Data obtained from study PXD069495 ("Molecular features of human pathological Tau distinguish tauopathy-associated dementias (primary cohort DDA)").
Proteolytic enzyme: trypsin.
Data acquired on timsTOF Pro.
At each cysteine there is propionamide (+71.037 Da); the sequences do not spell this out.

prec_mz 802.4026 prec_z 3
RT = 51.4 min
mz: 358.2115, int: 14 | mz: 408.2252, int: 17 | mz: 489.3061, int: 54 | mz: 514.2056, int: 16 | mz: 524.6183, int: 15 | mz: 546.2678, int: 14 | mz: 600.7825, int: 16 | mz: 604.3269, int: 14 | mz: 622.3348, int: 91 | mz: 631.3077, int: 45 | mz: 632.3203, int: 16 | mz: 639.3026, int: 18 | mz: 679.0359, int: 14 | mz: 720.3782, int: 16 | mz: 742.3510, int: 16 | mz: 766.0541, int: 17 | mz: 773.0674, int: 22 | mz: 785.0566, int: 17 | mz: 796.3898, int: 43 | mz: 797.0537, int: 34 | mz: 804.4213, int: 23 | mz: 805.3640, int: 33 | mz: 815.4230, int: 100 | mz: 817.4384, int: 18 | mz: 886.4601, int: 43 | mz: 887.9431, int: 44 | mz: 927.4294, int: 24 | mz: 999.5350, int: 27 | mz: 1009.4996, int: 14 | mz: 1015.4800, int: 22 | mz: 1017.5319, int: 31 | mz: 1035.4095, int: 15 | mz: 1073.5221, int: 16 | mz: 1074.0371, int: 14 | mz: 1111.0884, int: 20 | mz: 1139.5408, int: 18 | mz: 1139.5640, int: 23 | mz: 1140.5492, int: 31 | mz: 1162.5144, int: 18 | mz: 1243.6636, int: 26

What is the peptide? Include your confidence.
#1 KMEEICGGDKPFLAPNDLQTK (prob. 0.99)

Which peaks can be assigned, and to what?
815.4230 y7
622.3348 y11^2
489.3061 y4
631.3077 b5
887.9431 y16^2
886.4601 y8
796.3898 parent-H2O^3
805.3640 b6
999.5350 y9
1243.6636 y11
1015.4800 b18^2
1162.5144 b10
1073.5221 y19^2
604.3269 y5
358.2115 y3-H2O

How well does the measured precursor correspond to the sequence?
From the calculated m/z, 802.3995, an error of +3.9 ppm follows.

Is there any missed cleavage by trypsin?
The chain stayed uncut after K1, which makes 1.